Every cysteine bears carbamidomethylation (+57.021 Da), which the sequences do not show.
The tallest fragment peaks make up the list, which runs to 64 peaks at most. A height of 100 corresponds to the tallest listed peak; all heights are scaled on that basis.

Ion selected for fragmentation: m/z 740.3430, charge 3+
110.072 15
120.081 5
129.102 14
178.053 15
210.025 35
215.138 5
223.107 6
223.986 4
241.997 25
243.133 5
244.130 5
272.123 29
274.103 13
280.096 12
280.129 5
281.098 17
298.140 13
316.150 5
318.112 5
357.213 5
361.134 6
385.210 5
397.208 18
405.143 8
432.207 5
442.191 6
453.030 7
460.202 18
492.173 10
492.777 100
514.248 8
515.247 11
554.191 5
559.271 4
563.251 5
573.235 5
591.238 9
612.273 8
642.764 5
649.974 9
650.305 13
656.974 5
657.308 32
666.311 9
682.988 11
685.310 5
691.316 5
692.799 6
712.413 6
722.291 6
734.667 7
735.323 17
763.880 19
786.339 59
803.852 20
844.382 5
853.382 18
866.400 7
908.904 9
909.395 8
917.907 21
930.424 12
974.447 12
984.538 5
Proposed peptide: GDVIEVHGKHEERQ(deam)DEHGF [likely]
Measured neutral mass: 2218.007 Da
Ion assignments: y2 223.107, y10 2+ 642.764, y12 2+ 735.323, y13 2+ 803.852, y14 2+ 853.382, y15 2+ 917.907, y16 2+ 974.447, y17 3+ 682.988, b3 272.123, b4 385.210, b5 514.248, b16 2+ 930.424, y14-H2O 2+ 844.382, y15-H2O 2+ 908.904, y15-NH3 2+ 909.395, b12-NH3 2+ 657.308, a3 244.130, a4 357.213, parent-NH3 3+ 734.667, H immonium 110.072, F immonium 120.081

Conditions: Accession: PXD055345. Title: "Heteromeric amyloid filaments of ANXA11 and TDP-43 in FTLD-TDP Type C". The sample was taken from Homo sapiens. Conditions of this sample: material: prefrontal cortex, sarkosyl-insoluble filament extract; clinical group: FTLD-TDP type C; extract: sarkosyl-insoluble, chymotrypsin digest; fraction: 1. Cleaved with chymotrypsin. MS2 spectra: HCD, acquired on Q Exactive Plus.